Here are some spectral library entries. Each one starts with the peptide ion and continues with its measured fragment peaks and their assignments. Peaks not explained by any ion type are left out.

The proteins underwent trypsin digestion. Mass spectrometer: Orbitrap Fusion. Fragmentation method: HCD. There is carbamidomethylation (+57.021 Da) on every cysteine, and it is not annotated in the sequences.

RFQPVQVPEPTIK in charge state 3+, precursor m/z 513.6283
x:130.086; abundance:20.2; annotation:y1-NH3
x:147.113; abundance:30.5; annotation:y1
x:169.134; abundance:22.4; annotation:int(PV-CO)
x:187.144; abundance:11.1; annotation:int(TI-CO)
x:197.128; abundance:9.7; annotation:int(PV)
x:199.108; abundance:9.9; annotation:int(PT)
x:200.139; abundance:13.3; annotation:int(VQ-CO)
x:215.139; abundance:12.5; annotation:int(TI)
x:227.103; abundance:10.7; annotation:int(PE)
x:228.134; abundance:27.4; annotation:int(VQ)
x:260.197; abundance:11.2; annotation:y2
x:342.700; abundance:16.0; annotation:y6++
x:432.236; abundance:100.0; annotation:b3
x:458.298; abundance:49.3; annotation:y4
x:600.361; abundance:9.8; annotation:a5
x:628.357; abundance:37.1; annotation:b5
x:684.393; abundance:80.6; annotation:y6
x:756.416; abundance:50.2; annotation:b6
x:783.461; abundance:12.5; annotation:y7
x:911.519; abundance:9.4; annotation:y8
Confidence in the match: 0.99

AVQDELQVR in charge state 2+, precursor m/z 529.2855
x:143.118; abundance:100.0; annotation:a2
x:171.113; abundance:38.5; annotation:b2
x:175.119; abundance:41.9; annotation:y1
x:228.134; abundance:13.7; annotation:int(VQ)
x:244.093; abundance:17.8; annotation:int(QD)
x:274.188; abundance:24.2; annotation:y2
x:299.172; abundance:19.9; annotation:b3
x:402.246; abundance:29.6; annotation:y3
x:435.228; abundance:58.2; annotation:y7-H2O++
x:515.330; abundance:25.6; annotation:y4
x:644.373; abundance:30.9; annotation:y5
x:759.399; abundance:79.7; annotation:y6
x:869.450; abundance:19.6; annotation:y7-H2O
x:870.436; abundance:26.4; annotation:y7-NH3
x:887.458; abundance:85.2; annotation:y7
Confidence in the match: 0.99